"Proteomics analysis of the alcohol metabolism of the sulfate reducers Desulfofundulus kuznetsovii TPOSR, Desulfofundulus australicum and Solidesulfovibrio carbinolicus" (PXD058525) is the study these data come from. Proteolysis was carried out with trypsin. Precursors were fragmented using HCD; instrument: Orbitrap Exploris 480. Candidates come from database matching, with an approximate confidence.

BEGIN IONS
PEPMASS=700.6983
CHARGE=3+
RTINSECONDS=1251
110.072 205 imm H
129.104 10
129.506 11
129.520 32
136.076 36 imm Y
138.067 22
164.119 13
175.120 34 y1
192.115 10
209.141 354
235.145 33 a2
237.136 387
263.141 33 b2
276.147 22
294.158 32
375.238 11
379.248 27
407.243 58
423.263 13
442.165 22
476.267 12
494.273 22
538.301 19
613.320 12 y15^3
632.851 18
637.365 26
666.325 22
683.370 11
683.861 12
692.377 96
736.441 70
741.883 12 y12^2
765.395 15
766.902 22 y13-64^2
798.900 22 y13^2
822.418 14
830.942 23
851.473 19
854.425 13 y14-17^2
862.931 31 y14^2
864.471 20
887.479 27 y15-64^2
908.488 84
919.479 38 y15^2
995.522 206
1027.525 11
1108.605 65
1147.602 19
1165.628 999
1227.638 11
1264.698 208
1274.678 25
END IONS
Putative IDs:
1. VYLQNSDLHNRPDLLM[+15.9949]R - 90%
Chemical formula: C90H146N28O28S
Calculated mass: 2099.0582 Da
Explained intensity: 14%
Bonds covered: 5 of 16
Precursor neutral mass: 2099.073 Da
Residues the ladder does not order: V1-Y2, S6-M16
Further peaks fit a co-eluting peptide: HVGLSGDVVYTVR, charge 2, m/z 701.38; its peaks: b2 at 237.136, b3 at 294.158, y3 at 375.238, b4 at 407.243, b5 at 494.273, y4 at 538.301, b7 at 666.325, y6 at 736.441, b8 at 765.395, y8 at 908.488, y9 at 995.522, b10 at 1027.525, y10 at 1108.605, y11 at 1165.628, b12 at 1227.638, y12 at 1264.698